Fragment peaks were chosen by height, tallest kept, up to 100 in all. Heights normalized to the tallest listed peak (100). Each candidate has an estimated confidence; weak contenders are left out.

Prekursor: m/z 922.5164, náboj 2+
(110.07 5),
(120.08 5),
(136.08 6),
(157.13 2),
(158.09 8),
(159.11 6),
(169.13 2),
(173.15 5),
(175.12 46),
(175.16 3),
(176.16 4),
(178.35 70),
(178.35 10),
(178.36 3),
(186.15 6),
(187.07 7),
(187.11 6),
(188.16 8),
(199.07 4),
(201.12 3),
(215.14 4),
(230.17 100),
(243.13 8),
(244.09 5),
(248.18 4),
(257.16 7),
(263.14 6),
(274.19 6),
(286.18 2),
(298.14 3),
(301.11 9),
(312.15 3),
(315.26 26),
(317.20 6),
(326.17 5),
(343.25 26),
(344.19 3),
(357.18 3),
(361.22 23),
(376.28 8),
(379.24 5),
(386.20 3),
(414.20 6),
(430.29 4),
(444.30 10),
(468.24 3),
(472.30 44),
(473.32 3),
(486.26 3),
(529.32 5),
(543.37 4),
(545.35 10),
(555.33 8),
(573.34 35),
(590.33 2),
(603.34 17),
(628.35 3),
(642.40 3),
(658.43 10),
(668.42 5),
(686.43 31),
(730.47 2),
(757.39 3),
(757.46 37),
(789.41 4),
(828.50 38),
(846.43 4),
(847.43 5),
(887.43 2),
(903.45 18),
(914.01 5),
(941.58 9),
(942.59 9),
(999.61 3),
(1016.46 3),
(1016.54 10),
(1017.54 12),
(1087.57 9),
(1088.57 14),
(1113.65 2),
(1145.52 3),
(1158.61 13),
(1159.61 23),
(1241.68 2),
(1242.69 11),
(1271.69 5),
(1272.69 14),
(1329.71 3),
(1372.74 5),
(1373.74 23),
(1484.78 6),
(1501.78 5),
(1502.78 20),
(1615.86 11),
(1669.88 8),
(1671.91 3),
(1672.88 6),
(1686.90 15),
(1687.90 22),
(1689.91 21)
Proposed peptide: (tmt)-LETLAAIGGGELESVR
Probability correct: 99%
Not ruled out: none
Modifications: a TMT 6/10/11-plex tag on the N-terminus
Chemical formula: C77[13C]4H139N20[15N]O27
Precursor error: -3.9 ppm
Explained intensity: 60%
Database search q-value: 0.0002
Protein match: Isoform 13 of Myomegalin (PDE4DIP, Q5VU43-13)
Stretches of unproven order: G10-E11, L12-E13
Peak annotations:
175.12,y1
274.19,y2
361.22,y3
603.34,y5
789.41,y7
846.43,y8
903.45,y9
1016.54,y10
1087.57,y11
1158.61,y12
1271.69,y13
1372.74,y14
1501.78,y15
343.25,b1
472.30,b2
573.34,b3
686.43,b4
757.46,b5
828.50,b6
941.58,b7
1241.68,b11
158.09,y1-NH3
257.16,y2-NH3
344.19,y3-NH3
555.33,b3-H2O
668.42,b4-H2O
315.26,a1
444.30,a2
545.35,a3
658.43,a4
914.01,precursor-NH3++
159.11,SV-CO internal
187.07,GE internal
187.11,SV internal
215.14,TL internal
243.13,EL internal
244.09,GGE internal
286.18,TLA internal
301.11,GGGE internal
357.18,GGEL internal
230.17,tag ion
942.59,b7 M+1
1017.54,y10 M+1

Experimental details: Organisms in this study: Homo sapiens and Mus musculus. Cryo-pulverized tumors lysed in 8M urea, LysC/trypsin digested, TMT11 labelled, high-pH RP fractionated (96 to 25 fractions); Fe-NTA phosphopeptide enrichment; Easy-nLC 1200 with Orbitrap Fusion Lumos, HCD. Proteins were digested with trypsin. Fragmented using HCD.